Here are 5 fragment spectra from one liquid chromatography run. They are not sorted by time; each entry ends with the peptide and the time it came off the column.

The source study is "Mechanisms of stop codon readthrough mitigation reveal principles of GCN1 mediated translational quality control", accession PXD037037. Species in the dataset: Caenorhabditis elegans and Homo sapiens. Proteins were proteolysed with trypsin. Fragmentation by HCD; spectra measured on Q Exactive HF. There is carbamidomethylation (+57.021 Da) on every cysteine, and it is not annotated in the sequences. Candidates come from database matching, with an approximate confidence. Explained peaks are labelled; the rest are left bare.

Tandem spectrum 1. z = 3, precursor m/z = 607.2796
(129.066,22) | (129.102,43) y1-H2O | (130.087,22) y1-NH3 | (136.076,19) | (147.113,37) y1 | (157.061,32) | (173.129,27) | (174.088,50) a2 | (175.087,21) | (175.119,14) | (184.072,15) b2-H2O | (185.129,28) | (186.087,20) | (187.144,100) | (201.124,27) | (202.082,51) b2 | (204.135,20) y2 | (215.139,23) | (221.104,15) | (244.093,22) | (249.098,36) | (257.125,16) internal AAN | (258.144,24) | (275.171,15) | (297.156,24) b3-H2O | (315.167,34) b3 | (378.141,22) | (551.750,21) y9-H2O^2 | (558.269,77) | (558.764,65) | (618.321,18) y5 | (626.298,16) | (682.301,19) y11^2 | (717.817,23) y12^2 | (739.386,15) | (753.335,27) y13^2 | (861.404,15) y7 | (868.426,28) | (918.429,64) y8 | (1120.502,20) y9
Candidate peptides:
#1 NSLAANEW[Oxidation]GNEEREGK (strong, 90%)
RT (min): 50.7

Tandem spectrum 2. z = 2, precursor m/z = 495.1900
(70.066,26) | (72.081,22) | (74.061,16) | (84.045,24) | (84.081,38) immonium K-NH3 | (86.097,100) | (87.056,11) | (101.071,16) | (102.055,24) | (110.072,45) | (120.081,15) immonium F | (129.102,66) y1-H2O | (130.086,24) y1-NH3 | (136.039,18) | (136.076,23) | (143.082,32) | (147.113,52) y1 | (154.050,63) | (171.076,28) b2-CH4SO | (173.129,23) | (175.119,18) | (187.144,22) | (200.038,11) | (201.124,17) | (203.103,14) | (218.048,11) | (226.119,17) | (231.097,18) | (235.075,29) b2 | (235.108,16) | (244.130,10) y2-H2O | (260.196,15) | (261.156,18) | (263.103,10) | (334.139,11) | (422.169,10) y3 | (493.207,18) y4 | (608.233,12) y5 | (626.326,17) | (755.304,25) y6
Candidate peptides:
#1 SM[Oxidation]FDACN[Deamidated]K (very strong, 98%)
RT (min): 26.5

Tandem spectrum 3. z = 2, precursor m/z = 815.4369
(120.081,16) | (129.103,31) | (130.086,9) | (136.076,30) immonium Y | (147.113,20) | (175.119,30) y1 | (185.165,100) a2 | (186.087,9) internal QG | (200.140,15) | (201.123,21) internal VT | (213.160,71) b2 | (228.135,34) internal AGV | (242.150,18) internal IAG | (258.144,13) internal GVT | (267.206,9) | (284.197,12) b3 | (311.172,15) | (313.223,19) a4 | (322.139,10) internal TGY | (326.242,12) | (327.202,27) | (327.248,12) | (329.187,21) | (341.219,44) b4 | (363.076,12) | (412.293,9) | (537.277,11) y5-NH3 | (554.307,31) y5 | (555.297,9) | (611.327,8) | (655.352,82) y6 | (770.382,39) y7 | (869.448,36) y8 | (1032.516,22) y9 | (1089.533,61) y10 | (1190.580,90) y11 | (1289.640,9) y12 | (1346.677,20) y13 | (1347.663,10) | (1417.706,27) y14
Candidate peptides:
#1 VIAGVTGYVDTPQGPR (very strong, 99%)
RT (min): 94.7

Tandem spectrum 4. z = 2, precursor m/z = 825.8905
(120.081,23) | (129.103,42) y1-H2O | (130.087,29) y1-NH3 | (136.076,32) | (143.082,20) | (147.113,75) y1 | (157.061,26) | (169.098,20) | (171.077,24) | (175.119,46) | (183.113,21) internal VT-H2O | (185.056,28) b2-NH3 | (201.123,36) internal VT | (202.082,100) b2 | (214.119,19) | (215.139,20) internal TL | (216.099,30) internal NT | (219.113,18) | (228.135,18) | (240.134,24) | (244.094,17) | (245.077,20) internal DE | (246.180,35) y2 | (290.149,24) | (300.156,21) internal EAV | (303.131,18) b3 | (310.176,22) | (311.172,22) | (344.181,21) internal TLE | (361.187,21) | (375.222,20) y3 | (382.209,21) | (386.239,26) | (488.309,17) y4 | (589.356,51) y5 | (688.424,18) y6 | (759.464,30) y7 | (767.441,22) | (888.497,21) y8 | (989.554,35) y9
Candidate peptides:
#1 SNTDDETEAVTLEVK (very strong, 99%)
RT (min): 81.0

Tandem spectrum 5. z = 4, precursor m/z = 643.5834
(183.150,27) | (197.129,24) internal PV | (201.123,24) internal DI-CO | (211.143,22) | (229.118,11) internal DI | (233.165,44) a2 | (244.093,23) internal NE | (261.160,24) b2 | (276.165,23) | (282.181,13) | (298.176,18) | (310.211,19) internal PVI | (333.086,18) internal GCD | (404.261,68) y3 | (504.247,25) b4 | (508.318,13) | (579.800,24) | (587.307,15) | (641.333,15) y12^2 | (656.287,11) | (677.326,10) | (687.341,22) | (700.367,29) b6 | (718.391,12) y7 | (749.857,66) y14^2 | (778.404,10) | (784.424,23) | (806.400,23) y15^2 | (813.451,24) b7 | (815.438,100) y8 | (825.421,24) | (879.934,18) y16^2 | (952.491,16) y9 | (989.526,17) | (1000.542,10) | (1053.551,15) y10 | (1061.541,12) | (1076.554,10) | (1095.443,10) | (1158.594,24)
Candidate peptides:
#1 IFNEPVIFLGCDITHPAAGDTRK (very strong, 99%)
RT (min): 139.5